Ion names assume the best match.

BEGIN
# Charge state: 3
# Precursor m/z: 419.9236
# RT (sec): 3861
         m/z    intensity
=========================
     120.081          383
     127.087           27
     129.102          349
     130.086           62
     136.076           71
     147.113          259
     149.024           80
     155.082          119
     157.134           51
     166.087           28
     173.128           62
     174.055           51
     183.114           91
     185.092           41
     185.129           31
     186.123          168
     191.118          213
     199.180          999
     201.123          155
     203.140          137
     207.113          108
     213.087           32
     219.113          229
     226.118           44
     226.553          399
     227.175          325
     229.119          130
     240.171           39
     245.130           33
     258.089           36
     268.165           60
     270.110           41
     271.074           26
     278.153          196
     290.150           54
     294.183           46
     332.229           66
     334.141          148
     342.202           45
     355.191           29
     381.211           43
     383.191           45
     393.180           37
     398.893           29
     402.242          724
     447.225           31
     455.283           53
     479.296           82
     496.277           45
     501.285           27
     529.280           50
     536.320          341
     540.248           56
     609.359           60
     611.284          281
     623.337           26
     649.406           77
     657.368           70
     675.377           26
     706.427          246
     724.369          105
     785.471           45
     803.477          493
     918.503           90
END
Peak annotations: 147.113 y1 +K | 332.229 y3 +GK | 479.296 y4 +F | 536.320 y5 +G | 649.406 y6 +I | 706.427 y7 +G | 803.477 y8 +P | 402.242 y8²⁺ | 918.503 y9 +D | 227.175 b2 +LI | 455.283 b4 +LD | 609.359 b6 +PG | 129.102 y1-H2O | 130.086 y1-NH3 | 199.180 a2 | 127.087 internal PG-CO | 155.082 internal PG | 185.092 internal DP-CO | 186.123 internal GK | 201.123 internal LD-CO | 213.087 internal DP | 229.119 internal LD | 268.165 internal PGI | 270.110 internal DPG | 342.202 internal ILD | 383.191 internal LDPG | 529.280 internal PGIGFG | 120.081 imm F
Candidate peptides:
  LILDPGIGFGKK (0.75)
  LIIDPGIGFGKK (0.25)
The I/L forms fit the peaks equally well.
Likely also present: LLAFDMK (2+, m/z 419.23): 278.153 y2 | 393.180 y3 | 540.248 y4 | 611.284 y5 | 724.369 y6

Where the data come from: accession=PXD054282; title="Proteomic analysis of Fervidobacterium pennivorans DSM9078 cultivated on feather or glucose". The biological material was derived from Fervidobacterium pennivorans DSM 9078. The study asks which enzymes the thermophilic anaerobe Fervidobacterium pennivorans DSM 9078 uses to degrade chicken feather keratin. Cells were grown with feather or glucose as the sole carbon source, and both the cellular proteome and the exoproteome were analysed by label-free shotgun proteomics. Experimental condition: strain: DSM 9078; genome: CP003260. The sample was digested using trypsin. Instrument | Orbitrap Exploris 480.